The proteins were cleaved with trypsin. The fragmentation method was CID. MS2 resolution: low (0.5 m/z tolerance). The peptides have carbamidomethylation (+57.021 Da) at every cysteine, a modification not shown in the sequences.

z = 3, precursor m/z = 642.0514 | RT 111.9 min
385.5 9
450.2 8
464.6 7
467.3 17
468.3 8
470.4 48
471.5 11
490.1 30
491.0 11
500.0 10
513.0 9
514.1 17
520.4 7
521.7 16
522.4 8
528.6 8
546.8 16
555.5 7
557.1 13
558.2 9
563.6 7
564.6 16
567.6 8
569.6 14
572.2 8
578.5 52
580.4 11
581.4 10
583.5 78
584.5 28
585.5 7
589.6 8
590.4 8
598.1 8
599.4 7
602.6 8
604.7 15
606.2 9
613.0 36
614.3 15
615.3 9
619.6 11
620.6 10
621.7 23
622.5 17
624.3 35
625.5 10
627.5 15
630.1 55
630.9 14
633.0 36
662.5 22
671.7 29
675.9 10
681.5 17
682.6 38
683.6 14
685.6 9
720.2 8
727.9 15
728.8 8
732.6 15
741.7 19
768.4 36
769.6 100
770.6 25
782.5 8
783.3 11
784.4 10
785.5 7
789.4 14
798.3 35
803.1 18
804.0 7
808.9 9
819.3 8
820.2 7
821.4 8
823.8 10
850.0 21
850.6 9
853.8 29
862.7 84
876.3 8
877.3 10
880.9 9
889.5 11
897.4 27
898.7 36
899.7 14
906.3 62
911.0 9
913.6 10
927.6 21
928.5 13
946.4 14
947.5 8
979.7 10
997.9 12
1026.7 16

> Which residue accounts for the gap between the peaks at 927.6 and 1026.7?
The spacing comes out at 99.1. That corresponds to valine (V), residue mass 99.1.

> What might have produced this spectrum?
ISEINKIEVESVIPILK (99%)

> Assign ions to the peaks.
  450.2 y8++
  464.6 b8++
  470.4 y4+
  471.5 y4+ M+1
  514.1 b9++
  578.5 b10++
  583.5 y5+
  584.5 y5+ M+1
  613.0 b11-H2O++
  671.7 b12++
  682.6 y6+
  683.6 y6+ M+1
  727.9 b13++
  741.7 y13++
  769.6 y7+
  770.6 y7+ M+1
  798.3 y14++ or b7+
  862.7 y15++
  898.7 y8+
  899.7 y8+ M+1
  906.3 y16++
  927.6 b8+
  928.5 b8+ M+1
  1026.7 b9+

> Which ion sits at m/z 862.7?
The ion y15++ accounts for m/z 862.7: the last 15 residues (EINKIEVESVIPILK), charge 2+.

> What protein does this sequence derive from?
Phage exonuclease (NWMN_1922, A0A0H3K9M8), residues 209 to 225.